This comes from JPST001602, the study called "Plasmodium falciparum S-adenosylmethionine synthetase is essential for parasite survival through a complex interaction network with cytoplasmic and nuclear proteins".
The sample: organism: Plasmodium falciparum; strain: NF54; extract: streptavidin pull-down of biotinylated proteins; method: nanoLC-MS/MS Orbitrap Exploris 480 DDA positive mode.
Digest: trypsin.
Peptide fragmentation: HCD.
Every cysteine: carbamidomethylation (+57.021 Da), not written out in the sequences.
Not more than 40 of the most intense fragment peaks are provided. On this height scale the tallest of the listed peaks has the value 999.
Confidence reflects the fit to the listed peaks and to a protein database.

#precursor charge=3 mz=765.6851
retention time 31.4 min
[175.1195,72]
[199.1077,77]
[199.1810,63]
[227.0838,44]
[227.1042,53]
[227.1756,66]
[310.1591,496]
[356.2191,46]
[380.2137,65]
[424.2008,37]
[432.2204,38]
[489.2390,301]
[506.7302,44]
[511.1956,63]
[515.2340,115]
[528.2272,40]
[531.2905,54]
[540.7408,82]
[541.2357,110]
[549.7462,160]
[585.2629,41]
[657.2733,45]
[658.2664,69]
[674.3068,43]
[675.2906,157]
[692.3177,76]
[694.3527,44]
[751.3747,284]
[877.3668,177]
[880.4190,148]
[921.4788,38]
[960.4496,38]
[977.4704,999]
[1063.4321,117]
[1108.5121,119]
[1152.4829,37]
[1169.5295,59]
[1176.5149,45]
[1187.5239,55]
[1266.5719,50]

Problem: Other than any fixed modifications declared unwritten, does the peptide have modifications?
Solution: Yes. Modification list: biotinylation on K6.

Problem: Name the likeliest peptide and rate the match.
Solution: QHDFFK[Biotin]SAMPEGYVQER, probability 0.90

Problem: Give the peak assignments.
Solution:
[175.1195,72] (y1+)
[199.1077,77] (internal-PE-CO)
[199.1810,63] (?)
[227.0838,44] (?)
[227.1042,53] (internal-PE)
[227.1756,66] (?)
[310.1591,496] (?)
[356.2191,46] (?)
[380.2137,65] (?)
[424.2008,37] (?)
[432.2204,38] (y3+)
[489.2390,301] (y8++)
[506.7302,44] (?)
[511.1956,63] (b4-NH3+)
[515.2340,115] (b6++)
[528.2272,40] (?)
[531.2905,54] (y4+)
[540.7408,82] (?)
[541.2357,110] (?)
[549.7462,160] (b7-H2O++)
[585.2629,41] (b8-H2O++)
[657.2733,45] (b5-H2O+)
[658.2664,69] (b5-NH3+)
[674.3068,43] (?)
[675.2906,157] (b5+)
[692.3177,76] (?)
[694.3527,44] (y5+)
[751.3747,284] (y6+)
[877.3668,177] (?)
[880.4190,148] (y7+)
[921.4788,38] (?)
[960.4496,38] (y8-NH3+)
[977.4704,999] (y8+)
[1063.4321,117] (?)
[1108.5121,119] (y9+)
[1152.4829,37] (?)
[1169.5295,59] (b8-H2O+)
[1176.5149,45] (?)
[1187.5239,55] (b8+)
[1266.5719,50] (y11+)

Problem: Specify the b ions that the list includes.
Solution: b5, b6 and b8.